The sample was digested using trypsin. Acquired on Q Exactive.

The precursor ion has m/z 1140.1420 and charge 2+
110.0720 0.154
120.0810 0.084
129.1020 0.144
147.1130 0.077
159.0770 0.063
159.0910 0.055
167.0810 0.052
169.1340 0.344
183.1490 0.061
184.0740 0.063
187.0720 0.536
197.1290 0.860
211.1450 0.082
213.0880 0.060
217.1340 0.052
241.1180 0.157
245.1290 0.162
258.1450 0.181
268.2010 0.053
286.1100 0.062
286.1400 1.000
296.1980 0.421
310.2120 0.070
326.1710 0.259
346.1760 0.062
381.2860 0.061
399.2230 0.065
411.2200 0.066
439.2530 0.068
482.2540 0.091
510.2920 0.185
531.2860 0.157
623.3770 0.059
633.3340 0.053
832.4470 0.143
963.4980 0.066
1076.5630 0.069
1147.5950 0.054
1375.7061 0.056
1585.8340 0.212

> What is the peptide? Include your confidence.
DAVLPVVPLDIAIMTSIQNAAK
Match confidence: 0.99

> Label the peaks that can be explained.
y(1)-H2O 129.1020 | y(1) 147.1130 | a(2) 159.0770 | internal PV-CO 169.1340 | internal LP-CO 183.1490 | b(2) 187.0720 | internal PV 197.1290 | internal LP 211.1450 | internal IM-CO 217.1340 | internal IM 245.1290 | a(3) 258.1450 | b(3) 286.1400 | internal PVV 296.1980 | internal VLP 310.2120 | internal PLD 326.1710 | internal IMT 346.1760 | b(4) 399.2230 | internal PLDI 439.2530 | internal PLDIA 510.2920 | y(5) 531.2860 | internal PLDIAI 623.3770 | y(8) 832.4470 | y(9) 963.4980 | y(10) 1076.5630 | y(11) 1147.5950 | y(13) 1375.7061 | y(15) 1585.8340

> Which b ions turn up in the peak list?
b2, b3 and b4.

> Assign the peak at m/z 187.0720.
mz=187.0720; ion=b(2); description=the first 2 residues (DA), charge 1+

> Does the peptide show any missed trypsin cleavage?
No missed cleavages.